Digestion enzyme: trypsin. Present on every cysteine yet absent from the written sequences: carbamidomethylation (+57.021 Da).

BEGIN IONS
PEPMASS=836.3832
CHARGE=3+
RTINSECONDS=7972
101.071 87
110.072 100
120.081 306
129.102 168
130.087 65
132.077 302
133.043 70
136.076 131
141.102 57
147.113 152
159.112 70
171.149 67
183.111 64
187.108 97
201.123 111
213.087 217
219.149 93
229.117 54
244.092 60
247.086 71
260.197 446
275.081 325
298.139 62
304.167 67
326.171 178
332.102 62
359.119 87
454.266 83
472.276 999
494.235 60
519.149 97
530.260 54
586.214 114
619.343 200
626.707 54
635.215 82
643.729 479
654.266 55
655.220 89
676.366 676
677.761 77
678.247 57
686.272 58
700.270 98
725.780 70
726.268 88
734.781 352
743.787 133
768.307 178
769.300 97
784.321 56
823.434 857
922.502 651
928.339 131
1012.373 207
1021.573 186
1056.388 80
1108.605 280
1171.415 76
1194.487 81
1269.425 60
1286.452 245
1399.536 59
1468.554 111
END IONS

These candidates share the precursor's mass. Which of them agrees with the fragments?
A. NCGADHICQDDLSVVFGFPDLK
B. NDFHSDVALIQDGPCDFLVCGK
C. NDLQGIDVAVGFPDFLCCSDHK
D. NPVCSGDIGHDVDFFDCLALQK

It's A: NCGADHICQDDLSVVFGFPDLK. A count of matched b and y ions gives 22 for A, 1 for B, 1 for C and 1 for D.

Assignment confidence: 99%
Peak labels: 472.276 -> y4, 823.434 -> y7, 676.366 -> y6, 922.502 -> y8, 643.729 -> b11^2+, 260.197 -> y2, 734.781 -> b13-18^2+, 275.081 -> b2, 120.081 -> F immonium, 1108.605 -> y10, 1286.452 -> b11, 213.087 -> int(PD), 619.343 -> y5, 1021.573 -> y9, 768.307 -> b7, 326.171 -> int(PDL), 129.102 -> y1-18, 147.113 -> y1, 743.787 -> b13^2+, 928.339 -> b8, 586.214 -> b10^2+, 201.123 -> int(LS), 1468.554 -> b13-18, 110.072 -> H immonium, 700.270 -> b12^2+, 519.149 -> int(CQDD), 187.108 -> int(SV), 655.220 -> b6, 101.071 -> Q immonium, 359.119 -> int(QDD), 454.266 -> y4-18, 635.215 -> b11-17^2+, 1056.388 -> b9, 1171.415 -> b10, 247.086 -> a2, 159.112 -> int(SV-28), 133.043 -> C(cam) immonium, 304.167 -> int(VFG), 130.087 -> y1-17, 183.111 -> int(LS-18), 332.102 -> b3, 244.092 -> int(QD), 1269.425 -> b11-17, 1399.536 -> b12, 784.321 -> b14-18^2+, 229.117 -> int(DL)